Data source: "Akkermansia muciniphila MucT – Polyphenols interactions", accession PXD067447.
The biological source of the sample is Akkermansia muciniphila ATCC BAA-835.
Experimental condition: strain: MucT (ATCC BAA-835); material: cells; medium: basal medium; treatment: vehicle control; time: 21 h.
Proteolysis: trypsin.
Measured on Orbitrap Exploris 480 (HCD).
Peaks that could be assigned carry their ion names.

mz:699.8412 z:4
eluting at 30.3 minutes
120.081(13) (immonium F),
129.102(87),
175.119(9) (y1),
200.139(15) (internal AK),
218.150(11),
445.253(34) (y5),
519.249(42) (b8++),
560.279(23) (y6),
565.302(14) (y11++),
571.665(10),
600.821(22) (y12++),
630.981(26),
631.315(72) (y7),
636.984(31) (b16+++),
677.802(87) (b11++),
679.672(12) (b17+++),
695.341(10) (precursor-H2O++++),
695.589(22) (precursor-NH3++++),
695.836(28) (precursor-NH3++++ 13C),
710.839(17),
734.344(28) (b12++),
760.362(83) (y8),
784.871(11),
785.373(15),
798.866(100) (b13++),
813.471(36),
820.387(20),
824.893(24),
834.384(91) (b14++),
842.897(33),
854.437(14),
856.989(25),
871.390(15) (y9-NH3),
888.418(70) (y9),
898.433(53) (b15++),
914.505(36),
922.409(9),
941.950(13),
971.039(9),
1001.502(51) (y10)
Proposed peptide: RFRYANNDMADLEAKLQEADAAGAR, 99%
Modified residues: none | Molecular formula: C117H186N38O40S | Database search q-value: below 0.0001 | Species: Akkermansia muciniphila | Stretches of unproven order: R1-D8, M9-D11, A21-A24